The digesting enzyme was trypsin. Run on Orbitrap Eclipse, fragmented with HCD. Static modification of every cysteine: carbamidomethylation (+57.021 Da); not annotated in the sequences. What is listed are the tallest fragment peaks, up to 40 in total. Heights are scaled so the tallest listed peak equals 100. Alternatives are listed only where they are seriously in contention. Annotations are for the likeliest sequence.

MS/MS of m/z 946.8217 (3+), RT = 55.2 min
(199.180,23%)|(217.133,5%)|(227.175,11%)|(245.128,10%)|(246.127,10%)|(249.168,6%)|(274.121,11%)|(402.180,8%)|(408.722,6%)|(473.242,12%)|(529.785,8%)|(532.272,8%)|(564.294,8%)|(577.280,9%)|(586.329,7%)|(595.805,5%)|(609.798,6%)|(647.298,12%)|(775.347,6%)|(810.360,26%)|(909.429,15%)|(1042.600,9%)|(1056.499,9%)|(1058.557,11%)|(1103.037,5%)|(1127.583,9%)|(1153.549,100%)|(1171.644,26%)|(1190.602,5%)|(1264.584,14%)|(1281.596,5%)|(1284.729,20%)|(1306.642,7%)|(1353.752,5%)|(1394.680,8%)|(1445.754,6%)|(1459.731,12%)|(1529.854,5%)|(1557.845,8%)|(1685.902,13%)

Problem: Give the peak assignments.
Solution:
ion	m/z
y4	532.272
y5 +D	647.298
y6 +Y	810.360
y7 +V	909.429
y8 +F	1056.499
y9 +P	1153.549
y9(2+)	577.280
y11 +LQ	1394.680
y21(2+)	1306.642
b2 +II	227.175
b9	1042.600
b10 +E	1171.644
b10(2+)	586.329
b11 +I	1284.729
b13 +CL	1557.845
b14 +Q	1685.902
y10-NH3	1264.584
a2	199.180
a13	1529.854
internal PF-CO	217.133
internal PF	245.128
internal IC-CO	246.127
internal IC	274.121
internal CLQ	402.180

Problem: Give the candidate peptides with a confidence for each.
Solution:
* IIPFRSTQVEICLQPFVYDQQEK	near certain

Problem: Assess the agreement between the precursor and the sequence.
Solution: Computed m/z 946.8213, giving +0.4 ppm error.